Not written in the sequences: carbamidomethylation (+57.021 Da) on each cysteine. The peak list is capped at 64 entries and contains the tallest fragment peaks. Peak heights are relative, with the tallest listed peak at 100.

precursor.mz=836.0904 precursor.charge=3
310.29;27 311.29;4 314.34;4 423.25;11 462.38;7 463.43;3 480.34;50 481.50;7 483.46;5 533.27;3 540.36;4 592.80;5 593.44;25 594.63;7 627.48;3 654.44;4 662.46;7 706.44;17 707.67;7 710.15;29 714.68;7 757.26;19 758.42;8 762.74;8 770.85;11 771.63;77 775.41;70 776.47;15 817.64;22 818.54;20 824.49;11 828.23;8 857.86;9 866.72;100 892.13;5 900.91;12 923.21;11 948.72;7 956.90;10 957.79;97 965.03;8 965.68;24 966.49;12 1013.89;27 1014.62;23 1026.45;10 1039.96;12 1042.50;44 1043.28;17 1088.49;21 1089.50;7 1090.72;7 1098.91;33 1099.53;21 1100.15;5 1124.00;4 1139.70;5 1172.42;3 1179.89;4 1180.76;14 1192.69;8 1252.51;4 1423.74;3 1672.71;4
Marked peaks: 310.29 [y2 +YK], 423.25 [y3 +I], 480.34 [y4 +G], 593.44 [y5 +I], 706.44 [y6 +I], 965.68 [y8 +MQ], 483.46 [y8++], 1192.69 [y10 +NL], 710.15 [y12++ +PE], 866.72 [y15++ +PDT], 923.21 [y16++ +L], 1039.96 [y18++ +SM(ox)], 314.34 [b3 +LEA], 662.46 [b7], 775.41 [b8 +L], 1088.49 [b11 +PDT], 771.63 [b15++], 1672.71 [b16 +M], 900.91 [b17++ +Q], 957.79 [b18++ +I], 1013.89 [b19++ +I], 1042.50 [b20++ +G], 1098.91 [b21++ +I], 1180.76 [b22++ +Y], 462.38 [y4-H2O], 757.26 [b8-H2O], 762.74 [b15-H2O++], 892.13 [b17-H2O++], 817.64 [y7-NH3 or y14++], 481.50 [y4 M+1], 594.63 [y5 M+1], 758.42 [b8-H2O M+1], 776.47 [b8 M+1], 966.49 [y8 M+1], 1089.50 [b11 M+1]
Call: LEAGGSM(ox)LPDTPENLMQIIGIYK
Estimated probability: 99%
Chemical formula: C110H180N26O36S2
Calculated monoisotopic mass: 2505.2495 Da
Error: -0.1 ppm
Intensity explained: 79%
Source protein: CO2 hydration protein (L3556_11740, A0ABT6F194)
Measured neutral mass: 2505.249 Da
Order not shown by the fragments: L1-A3, S6-M7, P9-T11, P12-E13, N14-L15

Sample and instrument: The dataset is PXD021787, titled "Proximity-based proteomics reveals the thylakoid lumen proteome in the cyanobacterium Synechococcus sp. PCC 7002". The study's record names Synechococcus sp. and Picosynechococcus sp. PCC 7002. In vivo biotin-phenol/H2O2 labelling, bead-beating lysis in RIPA buffer, streptavidin bead enrichment, on-bead trypsin digestion, STAGE-tip desalting; nanoLC on BEH C18 with a 160 min gradient, Q Exactive HF-X top-12 DDA; MaxQuant LFQ. Recorded for this sample: strain: PCC 7002; material: cells; medium: A+ medium, 37 °C, continuous light; treatment: biotin-phenol 2.5 mM 30 min then H2O2 10 mM 1 min (APEX2 labelling); extract: streptavidin enrichment of biotinylated proteins, on-bead trypsin digest. The proteins underwent trypsin digestion. Mass spectrometer used: Q Exactive HF-X. Fragment tolerance: 0.5 m/z.